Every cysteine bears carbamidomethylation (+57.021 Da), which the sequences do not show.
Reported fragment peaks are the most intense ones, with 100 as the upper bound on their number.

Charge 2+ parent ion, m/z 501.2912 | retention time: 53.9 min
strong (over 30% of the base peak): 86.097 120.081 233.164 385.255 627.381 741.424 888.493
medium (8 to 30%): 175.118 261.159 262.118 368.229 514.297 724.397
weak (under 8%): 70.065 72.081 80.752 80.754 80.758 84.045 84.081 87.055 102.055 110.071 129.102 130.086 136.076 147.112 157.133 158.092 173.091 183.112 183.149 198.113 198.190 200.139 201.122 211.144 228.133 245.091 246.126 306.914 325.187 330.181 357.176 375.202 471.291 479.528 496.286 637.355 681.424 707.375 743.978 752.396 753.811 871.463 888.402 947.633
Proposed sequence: IFNIEPIR, 99%
Theoretical neutral mass: 1000.5706 Da
Precursor mass error: -2.7 ppm
Share of listed intensity explained: 88%
Backbone bonds with an ion: 6 of 7
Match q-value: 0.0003
Stretches of unproven order: P6-I7
Fragment assignments:
- y6, 741.424
- Imm-L/I, 86.097
- Imm-F, 120.081
- a2, 233.164
- y3, 385.255
- y7, 888.493
- y5, 627.381
- y4, 514.297
- y6-NH3, 724.397
- y3-NH3, 368.229
- b2, 261.159
- y1, 175.118
- int FN, 262.118
- y7-NH3, 871.463
- int NI-CO, 200.139
- b3, 375.202
- y4-H2O, 496.286
- Imm-P, 70.065
- Imm-N, 87.055
- int PI-CO, 183.149
- Imm-E, 102.055
- int PI, 211.144
- int NI, 228.133
- int NIE, 357.176
- Imm-E-H2O, 84.045
- y1-NH3, 158.092

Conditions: The sample was prepared from Schistosoma mansoni. The sample: material: esophageal fragment of adult worm; time: adult, 45 days after mouse infection. Proteolysis: trypsin. Which instrument? Q Exactive HF.